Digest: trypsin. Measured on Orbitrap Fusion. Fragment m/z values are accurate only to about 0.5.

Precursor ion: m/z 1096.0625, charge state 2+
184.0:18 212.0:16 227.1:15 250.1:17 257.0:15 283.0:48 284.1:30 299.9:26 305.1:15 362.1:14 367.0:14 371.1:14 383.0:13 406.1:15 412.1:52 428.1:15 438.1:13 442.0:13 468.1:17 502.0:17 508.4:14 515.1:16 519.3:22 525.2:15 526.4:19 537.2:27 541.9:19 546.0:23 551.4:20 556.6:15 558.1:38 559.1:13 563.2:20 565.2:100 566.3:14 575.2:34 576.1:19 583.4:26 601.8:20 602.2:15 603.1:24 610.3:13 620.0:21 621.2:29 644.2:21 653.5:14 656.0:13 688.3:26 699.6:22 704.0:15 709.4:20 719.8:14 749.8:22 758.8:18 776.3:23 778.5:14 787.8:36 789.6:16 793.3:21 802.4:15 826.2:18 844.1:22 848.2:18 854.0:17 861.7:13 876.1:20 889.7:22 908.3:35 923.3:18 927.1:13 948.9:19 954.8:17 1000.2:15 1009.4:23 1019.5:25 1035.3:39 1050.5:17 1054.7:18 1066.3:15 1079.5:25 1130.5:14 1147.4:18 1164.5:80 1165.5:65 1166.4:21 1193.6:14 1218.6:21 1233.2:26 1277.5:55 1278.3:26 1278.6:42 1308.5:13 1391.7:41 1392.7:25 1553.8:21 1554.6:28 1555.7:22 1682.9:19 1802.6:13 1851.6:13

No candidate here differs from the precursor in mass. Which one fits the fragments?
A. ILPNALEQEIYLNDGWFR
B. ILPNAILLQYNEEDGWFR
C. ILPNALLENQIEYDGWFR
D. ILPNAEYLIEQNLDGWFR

It is D, ILPNAEYLIEQNLDGWFR.

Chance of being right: 0.99
Identified fragments: 227.1 b2, 305.1 y2-NH3, 438.1 b4, 508.4 y3, 565.2 y4, 566.3 y4+i, 610.3 a6, 621.2 b6-NH3, 776.3 y6-NH3, 793.3 y6, 1009.4 b9-H2O, 1035.3 y8, 1147.4 y9-NH3, 1164.5 y9, 1165.5 y9+i, 1277.5 y10, 1553.8 y12, 1682.9 y13